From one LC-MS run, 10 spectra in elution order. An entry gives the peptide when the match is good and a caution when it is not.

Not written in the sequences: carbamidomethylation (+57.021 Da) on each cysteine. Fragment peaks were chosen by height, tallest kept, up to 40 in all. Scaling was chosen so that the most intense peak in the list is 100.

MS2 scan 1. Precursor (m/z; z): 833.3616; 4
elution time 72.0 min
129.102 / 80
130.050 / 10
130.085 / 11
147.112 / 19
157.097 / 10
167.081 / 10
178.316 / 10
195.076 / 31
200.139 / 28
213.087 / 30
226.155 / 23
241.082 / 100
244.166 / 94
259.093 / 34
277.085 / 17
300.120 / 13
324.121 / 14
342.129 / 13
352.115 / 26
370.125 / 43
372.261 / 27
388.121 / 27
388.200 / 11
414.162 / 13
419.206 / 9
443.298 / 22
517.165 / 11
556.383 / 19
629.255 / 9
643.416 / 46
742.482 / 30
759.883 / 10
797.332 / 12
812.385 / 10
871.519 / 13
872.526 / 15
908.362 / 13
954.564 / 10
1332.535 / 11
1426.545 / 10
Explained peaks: 147.112 (y1), 244.166 (y2), 372.261 (y3), 443.298 (y4), 556.383 (y5), 643.416 (y6), 742.482 (y7), 871.519 (y8), 259.093 (b2), 1426.545 (b12), 129.102 (y1-H2O), 130.085 (y1-NH3), 226.155 (y2-H2O), 954.564 (y9-CH4SO), 241.082 (b2-H2O), 370.125 (b3-H2O), 200.139 (internal-AK), 277.085 (internal-EM[Oxidation]), 300.120 (internal-PSD), 414.162 (internal-PSDN), 419.206 (internal-DFR)
Likeliest peptide: Q[Deamidated]EEEEMDFRSGSPSDNSGAEEM[Oxidation]EVSLAKPK, 90%
Precursor error: -0.4 ppm
Backbone bonds with an ion: 10 of 29
Measured neutral mass: 3329.417 Da

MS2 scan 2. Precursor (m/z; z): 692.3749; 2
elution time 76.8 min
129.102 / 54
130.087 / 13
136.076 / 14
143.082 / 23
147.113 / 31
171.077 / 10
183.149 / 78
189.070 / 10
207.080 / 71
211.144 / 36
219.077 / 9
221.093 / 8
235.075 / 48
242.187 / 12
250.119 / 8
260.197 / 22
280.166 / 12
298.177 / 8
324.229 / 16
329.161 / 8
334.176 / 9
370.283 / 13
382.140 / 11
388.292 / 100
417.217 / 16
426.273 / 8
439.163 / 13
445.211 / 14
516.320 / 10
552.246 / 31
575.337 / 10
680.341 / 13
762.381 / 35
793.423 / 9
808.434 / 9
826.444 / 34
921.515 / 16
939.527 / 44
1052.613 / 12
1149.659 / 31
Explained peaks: 147.113 (y1), 260.197 (y2), 388.292 (y3), 826.444 (y6), 939.527 (y7), 1052.613 (y8), 1149.659 (y9), 575.337 (y9++), 235.075 (b2), 445.211 (b4), 129.102 (y1-H2O), 130.087 (y1-NH3), 242.187 (y2-H2O), 370.283 (y3-H2O), 171.077 (b2-CH4SO), 207.080 (a2), 417.217 (a4), 183.149 (internal-PI-CO), 211.144 (internal-PI), 221.093 (internal-GY), 280.166 (internal-SPI-H2O), 298.177 (internal-SPI), 324.229 (internal-PIL), 334.176 (internal-LGY), 382.140 (internal-YW[Dioxidation]), 439.163 (internal-GYW[Dioxidation]), 552.246 (internal-LGYW[Dioxidation]), 762.381 (internal-PILGYW[Dioxidation]), 136.076 (Y immonium)
Likeliest peptide: M[Oxidation]SPILGYW[Dioxidation]KIK, 85%
Precursor error: +6.1 ppm
Backbone bonds with an ion: 7 of 10
Measured neutral mass: 1382.735 Da

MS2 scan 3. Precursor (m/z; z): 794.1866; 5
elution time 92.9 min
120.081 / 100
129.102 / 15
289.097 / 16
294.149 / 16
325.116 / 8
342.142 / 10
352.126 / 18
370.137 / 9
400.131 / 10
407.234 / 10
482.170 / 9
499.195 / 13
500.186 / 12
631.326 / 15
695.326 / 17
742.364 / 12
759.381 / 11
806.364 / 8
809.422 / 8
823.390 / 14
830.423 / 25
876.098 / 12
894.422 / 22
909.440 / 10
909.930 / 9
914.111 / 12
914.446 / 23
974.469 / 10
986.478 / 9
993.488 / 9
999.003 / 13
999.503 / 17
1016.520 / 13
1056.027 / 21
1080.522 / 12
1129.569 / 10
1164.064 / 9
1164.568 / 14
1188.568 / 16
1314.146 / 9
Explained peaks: 294.149 (y2), 407.234 (y3), 695.326 (y5), 823.390 (y6), 894.422 (y7), 993.488 (y8), 1080.522 (y9), 370.137 (b4), 876.098 (b23+++), 914.111 (b24+++), 129.102 (y1-H2O), 631.326 (y5-CH4SO), 759.381 (y6-CH4SO), 806.364 (y6-NH3), 830.423 (y7-CH4SO), 1016.520 (y9-CH4SO), 352.126 (b4-H2O), 499.195 (b5-H2O), 342.142 (a4), 289.097 (internal-QC), 120.081 (F immonium), 914.446 (b24+++ M+1)
Likeliest peptide: ND[Dehydrated]GTFIGYKERPQDVDQREAPLNNFSVAQCQLM[Oxidation]K, 30%; alternatively NDGT[Dehydrated]FIGYKERPQDVDQREAPLNNFSVAQCQLM[Oxidation]K, 5%
These differ only in where the modification sits.
Measured neutral mass: 3965.897 Da

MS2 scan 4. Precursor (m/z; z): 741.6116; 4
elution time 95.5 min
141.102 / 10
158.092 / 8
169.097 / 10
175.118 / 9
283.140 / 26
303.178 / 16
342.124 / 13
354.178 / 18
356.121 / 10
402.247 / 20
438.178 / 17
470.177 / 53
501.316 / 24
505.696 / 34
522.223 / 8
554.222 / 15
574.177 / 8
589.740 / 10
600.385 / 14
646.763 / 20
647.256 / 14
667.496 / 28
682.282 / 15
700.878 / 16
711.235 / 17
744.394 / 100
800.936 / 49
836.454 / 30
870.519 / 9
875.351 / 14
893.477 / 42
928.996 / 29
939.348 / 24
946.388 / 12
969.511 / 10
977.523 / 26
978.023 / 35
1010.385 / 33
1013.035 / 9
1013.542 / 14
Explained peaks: 175.118 (y1), 303.178 (y3), 402.247 (y4), 501.316 (y5), 600.385 (y6), 870.519 (y9), 700.878 (y13++), 744.394 (y14++), 800.936 (y15++), 836.454 (y16++), 893.477 (y17++), 928.996 (y18++), 977.523 (y19++), 1013.035 (y20++), 574.177 (b4), 711.235 (b5), 356.121 (b5++), 939.348 (b7), 470.177 (b7++), 1010.385 (b8), 505.696 (b8++), 554.222 (b9++), 589.740 (b10++), 646.763 (b11++), 682.282 (b12++), 158.092 (y1-NH3), 875.351 (b7-CH4SO), 946.388 (b8-CH4SO), 141.102 (internal-AP-CO), 169.097 (internal-AP), 283.140 (internal-PAN), 354.178 (internal-APAN), 978.023 (y19++ M+1), 1013.542 (y20++ M+1)
Likeliest peptide: [Formyl]-TM[Oxidation]HCHLDAPANAISVCRDAAQVVVAGR, 85%
Precursor error: +7.2 ppm
Backbone bonds with an ion: 16 of 26
Measured neutral mass: 2962.417 Da

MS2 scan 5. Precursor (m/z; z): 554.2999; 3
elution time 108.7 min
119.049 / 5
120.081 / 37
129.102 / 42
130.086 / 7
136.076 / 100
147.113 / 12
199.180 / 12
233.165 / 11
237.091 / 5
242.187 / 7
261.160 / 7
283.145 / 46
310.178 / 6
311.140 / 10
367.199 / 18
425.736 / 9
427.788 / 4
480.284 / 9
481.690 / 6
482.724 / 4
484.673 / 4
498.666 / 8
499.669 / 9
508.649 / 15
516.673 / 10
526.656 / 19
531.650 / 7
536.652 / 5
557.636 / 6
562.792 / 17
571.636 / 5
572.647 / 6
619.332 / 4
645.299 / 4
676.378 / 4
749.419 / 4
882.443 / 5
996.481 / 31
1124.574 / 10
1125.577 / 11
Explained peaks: 147.113 (y1), 310.178 (y2), 367.199 (y3), 480.284 (y4), 882.443 (y8), 996.481 (y9), 1124.574 (y10), 562.792 (y10++), 619.332 (y11++), 749.419 (y13++), 311.140 (b2), 129.102 (y1-H2O), 130.086 (y1-NH3), 283.145 (a2), 233.165 (internal-FL-CO), 242.187 (internal-LK), 261.160 (internal-FL), 120.081 (F immonium), 136.076 (Y immonium), 1125.577 (y10 M+1)
Likeliest peptide: YFLLKND[Dehydrated]GTFIGYK, 70%; alternatively YFLLKNDGT[Dehydrated]FIGYK, 15%
These differ only in where the modification sits.
Measured neutral mass: 1659.878 Da

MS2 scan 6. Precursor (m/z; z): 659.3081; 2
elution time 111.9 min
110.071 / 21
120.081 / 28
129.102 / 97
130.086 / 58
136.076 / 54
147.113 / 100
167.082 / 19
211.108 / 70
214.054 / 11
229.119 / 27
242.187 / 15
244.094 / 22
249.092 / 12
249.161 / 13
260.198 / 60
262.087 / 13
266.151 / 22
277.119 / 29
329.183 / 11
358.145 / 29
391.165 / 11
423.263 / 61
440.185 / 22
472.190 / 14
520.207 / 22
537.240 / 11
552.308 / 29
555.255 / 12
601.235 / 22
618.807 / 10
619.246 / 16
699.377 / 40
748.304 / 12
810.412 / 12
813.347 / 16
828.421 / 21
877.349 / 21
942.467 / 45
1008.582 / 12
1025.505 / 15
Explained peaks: 147.113 (y1), 260.198 (y2), 423.263 (y3), 552.308 (y4), 699.377 (y5), 828.421 (y6), 942.467 (y7), 229.119 (b2), 619.246 (b5), 129.102 (y1-H2O), 130.086 (y1-NH3), 242.187 (y2-H2O), 810.412 (y6-H2O), 1025.505 (y8-CH4SO), 211.108 (b2-H2O), 358.145 (b3-H2O), 472.190 (b4-H2O), 601.235 (b5-H2O), 748.304 (b6-H2O), 877.349 (b7-H2O), 244.094 (internal-NE), 249.092 (internal-TM[Oxidation]), 262.087 (internal-M[Oxidation]N), 277.119 (internal-EF), 391.165 (internal-NEF), 440.185 (internal-FEY), 520.207 (internal-NEFE), 120.081 (F immonium), 136.076 (Y immonium)
Likeliest peptide: [Formyl]-VTM[Oxidation]NEFEYLK, 90%
Precursor error: +4.4 ppm
Backbone bonds with an ion: 8 of 9
Measured neutral mass: 1316.602 Da

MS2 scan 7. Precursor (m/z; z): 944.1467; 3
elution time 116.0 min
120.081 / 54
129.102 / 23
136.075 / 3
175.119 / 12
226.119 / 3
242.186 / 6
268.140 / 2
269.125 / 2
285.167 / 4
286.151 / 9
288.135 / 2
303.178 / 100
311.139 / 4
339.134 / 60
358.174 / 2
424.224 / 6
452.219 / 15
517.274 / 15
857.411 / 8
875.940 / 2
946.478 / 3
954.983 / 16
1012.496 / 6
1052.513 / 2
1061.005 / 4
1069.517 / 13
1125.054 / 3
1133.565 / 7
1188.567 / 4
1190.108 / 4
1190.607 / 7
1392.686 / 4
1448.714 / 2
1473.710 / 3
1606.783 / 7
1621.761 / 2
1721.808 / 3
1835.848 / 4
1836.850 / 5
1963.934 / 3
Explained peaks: 175.119 (y1), 303.178 (y2), 517.274 (y4), 857.411 (y7), 875.940 (y14++), 954.983 (y16++), 1012.496 (y17++), 1069.517 (y18++), 1133.565 (y19++), 1190.108 (y20++), 339.134 (b2), 452.219 (b3), 285.167 (y2-H2O), 286.151 (y2-NH3), 1473.710 (y12-NH3), 946.478 (y16-NH3++), 1061.005 (y18-NH3++), 1125.054 (y19-NH3++), 311.139 (a2), 424.224 (a3), 226.119 (internal-PQ), 242.186 (internal-LK), 358.174 (internal-KND), 120.081 (F immonium), 136.075 (Y immonium), 1190.607 (y20++ M+1)
Likeliest peptide: [Formyl]-YFLLKNDGTFIGYKERPQDVDQR, 85%
Precursor error: +3.4 ppm
Backbone bonds with an ion: 11 of 22
Measured neutral mass: 2829.418 Da

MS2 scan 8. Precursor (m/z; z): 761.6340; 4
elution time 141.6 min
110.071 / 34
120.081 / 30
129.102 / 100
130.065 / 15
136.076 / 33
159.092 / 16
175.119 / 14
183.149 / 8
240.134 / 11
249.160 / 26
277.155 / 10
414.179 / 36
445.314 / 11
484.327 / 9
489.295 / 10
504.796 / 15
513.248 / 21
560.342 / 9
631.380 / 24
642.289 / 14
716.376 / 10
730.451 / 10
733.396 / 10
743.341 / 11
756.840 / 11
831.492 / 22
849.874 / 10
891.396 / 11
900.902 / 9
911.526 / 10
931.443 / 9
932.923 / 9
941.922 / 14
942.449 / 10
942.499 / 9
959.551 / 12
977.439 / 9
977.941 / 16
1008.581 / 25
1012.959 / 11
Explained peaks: 445.314 (y4), 560.342 (y5), 631.380 (y6), 730.451 (y7), 831.492 (y8), 959.551 (y9), 414.179 (b3), 513.248 (b4), 642.289 (b5), 743.341 (b6), 756.840 (b12++), 849.874 (b13++), 129.102 (y1-H2O), 891.396 (b14-H2O++), 941.922 (b15-H2O++), 977.439 (b16-H2O++), 977.941 (b16-NH3++), 110.071 (H immonium), 120.081 (F immonium), 159.092 (W immonium)
Likeliest peptide: [Formyl]-TFHVETPEEREEWTTAIQTVADGLKK, 35%
Measured neutral mass: 3042.507 Da

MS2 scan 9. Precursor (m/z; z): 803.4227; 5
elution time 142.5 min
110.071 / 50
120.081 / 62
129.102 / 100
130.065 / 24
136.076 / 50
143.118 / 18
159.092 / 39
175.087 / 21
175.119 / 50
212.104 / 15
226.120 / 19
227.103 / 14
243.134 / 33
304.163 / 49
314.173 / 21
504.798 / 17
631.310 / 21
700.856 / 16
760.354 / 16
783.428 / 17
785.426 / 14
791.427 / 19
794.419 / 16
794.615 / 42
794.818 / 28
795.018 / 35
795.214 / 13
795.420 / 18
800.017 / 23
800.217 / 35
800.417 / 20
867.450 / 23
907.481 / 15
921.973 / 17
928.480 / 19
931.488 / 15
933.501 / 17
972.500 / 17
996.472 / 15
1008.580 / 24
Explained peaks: 175.119 (y1), 304.163 (y2), 631.310 (y5), 760.354 (y6), 996.472 (y8), 700.856 (y11++), 921.973 (y15++), 972.500 (y16++), 933.501 (b15-NH3++), 110.071 (H immonium), 120.081 (F immonium), 159.092 (W immonium)
Likeliest peptide: TERPRPNTFIIRCLQWTTVIERTFHVETPEER as its M+1 isotope, 85%
Backbone bonds with an ion: 8 of 31
Measured neutral mass: 4012.077 Da (M+1 peak)

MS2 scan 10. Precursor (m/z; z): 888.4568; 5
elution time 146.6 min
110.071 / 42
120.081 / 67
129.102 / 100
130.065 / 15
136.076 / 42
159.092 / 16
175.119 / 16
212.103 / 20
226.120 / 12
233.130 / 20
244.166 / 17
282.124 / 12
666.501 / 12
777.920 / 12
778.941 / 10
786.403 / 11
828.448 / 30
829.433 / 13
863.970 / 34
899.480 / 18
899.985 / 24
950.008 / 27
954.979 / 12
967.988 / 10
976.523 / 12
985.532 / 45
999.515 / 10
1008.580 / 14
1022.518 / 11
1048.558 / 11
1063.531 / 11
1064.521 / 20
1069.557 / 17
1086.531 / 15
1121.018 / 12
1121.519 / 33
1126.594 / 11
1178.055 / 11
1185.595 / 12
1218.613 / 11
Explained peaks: 175.119 (y1), 985.532 (y8), 777.920 (y14++), 828.448 (y15++), 863.970 (y16++), 899.480 (y17++), 950.008 (y18++), 1086.531 (b10), 1185.595 (b11), 1121.018 (b19++), 1069.557 (y9-NH3), 976.523 (y19-H2O++), 110.071 (H immonium), 159.092 (W immonium), 899.985 (y17++ M+1), 1121.519 (b19++ M+1)
Likeliest peptide: KPSLNLSCADVVWHQM[Oxidation]DENLLATAATNGVVVTWNLGRPSR as its M+2 isotope, 60%; alternatively KPSLNLSCADVVW[Oxidation]HQMDENLLATAATNGVVVTWNLGRPSR as its M+2 isotope, 25%
These differ only in where the modification sits.
Measured neutral mass: 4437.248 Da (M+2 peak)

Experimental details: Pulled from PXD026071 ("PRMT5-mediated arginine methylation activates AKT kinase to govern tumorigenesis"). organism=Homo sapiens. The study asks whether arginine methylation directly regulates AKT kinase activity and identifies PRMT5-mediated symmetric dimethylation of AKT1 at R391. For mass spectrometry, HA-AKT1 was expressed in HEK293T cells, immunoprecipitated, gel-purified and digested to map the methylation site. HA-AKT1 immunoprecipitated from transfected HEK293T cells, SDS-PAGE band excised, trypsin digested; EASY nLC 1200, C18 50 cm column, 180 min gradient; Orbitrap Fusion Lumos DDA with HCD; MaxQuant search. Sample conditions: strain: HEK293T; material: cells; genotype: HA-AKT1 overexpression; time: 48 h post transfection; extract: HA immunoprecipitation, AKT1 gel band. Cleavage enzyme: trypsin. Measured on Orbitrap Fusion Lumos (HCD).